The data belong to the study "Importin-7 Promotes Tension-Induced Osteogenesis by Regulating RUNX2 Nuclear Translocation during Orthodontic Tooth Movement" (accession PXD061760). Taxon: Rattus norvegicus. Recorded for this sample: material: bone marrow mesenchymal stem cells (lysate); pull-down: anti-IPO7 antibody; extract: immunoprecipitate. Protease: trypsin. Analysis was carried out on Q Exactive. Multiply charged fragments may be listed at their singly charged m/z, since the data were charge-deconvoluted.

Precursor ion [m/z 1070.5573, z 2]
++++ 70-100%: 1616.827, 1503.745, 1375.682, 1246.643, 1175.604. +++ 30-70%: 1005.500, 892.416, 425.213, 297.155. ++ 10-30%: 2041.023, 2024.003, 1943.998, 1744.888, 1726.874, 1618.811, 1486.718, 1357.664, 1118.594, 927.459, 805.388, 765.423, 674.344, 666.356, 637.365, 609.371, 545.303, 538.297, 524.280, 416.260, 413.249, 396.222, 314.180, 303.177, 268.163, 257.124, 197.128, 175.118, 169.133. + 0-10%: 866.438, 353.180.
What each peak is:
y1 175.118
y2 303.177
y3 416.260
y4 545.303
y5 674.344
y6 805.388
y7 892.416
y8 1005.500
y9 1118.594
y10 1175.604
y11 1246.643
y12 1375.682
y13 1503.745
y14 1616.827
y15 1744.888
y18 2041.023
b2 197.128
b3 268.163
b4 396.222
b5 524.280
b6 637.365
b7 765.423
y12-H2O 1357.664
y13-NH3 1486.718
y15-H2O 1726.874
y18-NH3 2024.003
a2 169.133
a6 609.371
QQ internal 257.124
PAQ internal 297.155
PAQQ internal 425.213
PAQQL internal 538.297
PAQQLQ internal 666.356
Peptide call: VPAQQLQEAGILSMEELQR 0.99
Mods: none
Elemental formula: C91H154N26O31S
Theoretical neutral mass: 2139.0994 Da
Cleavages seen: 18 of 18
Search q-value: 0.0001
Measured neutral mass: 2139.100 Da
Order not fixed by the main ion series: none